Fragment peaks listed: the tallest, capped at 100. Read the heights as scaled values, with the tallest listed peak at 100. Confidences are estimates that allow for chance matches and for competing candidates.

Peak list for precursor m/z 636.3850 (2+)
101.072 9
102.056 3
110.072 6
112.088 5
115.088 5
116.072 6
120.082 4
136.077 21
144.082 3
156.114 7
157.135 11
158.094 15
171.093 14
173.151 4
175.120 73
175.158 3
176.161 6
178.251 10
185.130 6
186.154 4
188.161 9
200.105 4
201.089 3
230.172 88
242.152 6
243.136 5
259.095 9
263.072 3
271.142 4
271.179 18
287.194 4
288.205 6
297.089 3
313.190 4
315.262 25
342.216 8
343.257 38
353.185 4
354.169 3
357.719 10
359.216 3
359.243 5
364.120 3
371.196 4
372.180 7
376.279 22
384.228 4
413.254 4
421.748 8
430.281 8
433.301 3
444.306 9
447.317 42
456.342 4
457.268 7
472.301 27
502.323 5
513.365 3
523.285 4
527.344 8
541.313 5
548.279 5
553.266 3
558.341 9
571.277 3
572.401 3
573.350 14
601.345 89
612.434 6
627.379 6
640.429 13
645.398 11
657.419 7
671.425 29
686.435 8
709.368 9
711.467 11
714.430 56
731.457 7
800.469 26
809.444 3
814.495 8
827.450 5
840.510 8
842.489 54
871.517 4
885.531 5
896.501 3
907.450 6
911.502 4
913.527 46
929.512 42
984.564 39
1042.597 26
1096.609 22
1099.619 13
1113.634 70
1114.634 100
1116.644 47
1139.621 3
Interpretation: (tmt)-LEEIQAALR (high, 99%)
Elemental formula: C53[13C]4H99N14[15N]O17; Monoisotopic mass: 1270.7448 Da; Error: +8.4 ppm; Backbone bonds with an ion: 8 of 8; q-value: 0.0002; Protein match: Nuclease SbcCD subunit C (Dhaf_0760, B8FW38); Protein's organism: Desulfitobacterium hafniense; Observed mass: 1270.755 Da; Residues whose order the peaks leave open: none
Peak assignments:
175.120	y1
288.205	y2
359.243	y3
430.281	y4
558.341	y5
671.425	y6
800.469	y7
929.512	y8
343.257	b1
472.301	b2
601.345	b3
714.430	b4
842.489	b5
913.527	b6
984.564	b7
158.094	y1-NH3
271.179	y2-NH3
342.216	y3-NH3
413.254	y4-NH3
541.313	y5-NH3
911.502	y8-H2O
896.501	b6-NH3
315.262	a1
444.306	a2
573.350	a3
686.435	a4
814.495	a5
885.531	a6
627.379	precursor-H2O++
157.135	AL-CO internal
185.130	AL internal
200.105	QA internal
242.152	IQ internal
243.136	EI internal
259.095	EE internal
271.142	QAA internal
313.190	IQA internal
353.185	EIQ-H2O internal
354.169	EEI-H2O internal
371.196	EIQ internal
372.180	EEI internal
384.228	IQAA internal
101.072	imm. Q
102.056	imm. E
112.088	imm. R-NH3
230.172	tag ion

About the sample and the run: Sampled organism(s): Desulfitobacterium hafniense DCB-2. Desulfitobacterium hafniense strain DCB-2 was grown in six conditions (pyruvate fermentation and five respiratory combinations of electron donors: pyruvate, lactate, H2; and acceptors: fumarate, the organohalide 3-chloro-4-hydroxyphenylacetate) to identify proteins linked to each energy metabolism. Triplicate cultures (18 samples) were split over two TMT10plex sets with a pooled bridge channel, each set fractionated into 12 OFF-Gel fractions. Digestion: trypsin. Fragmentation: HCD; instrument: Orbitrap Fusion Lumos.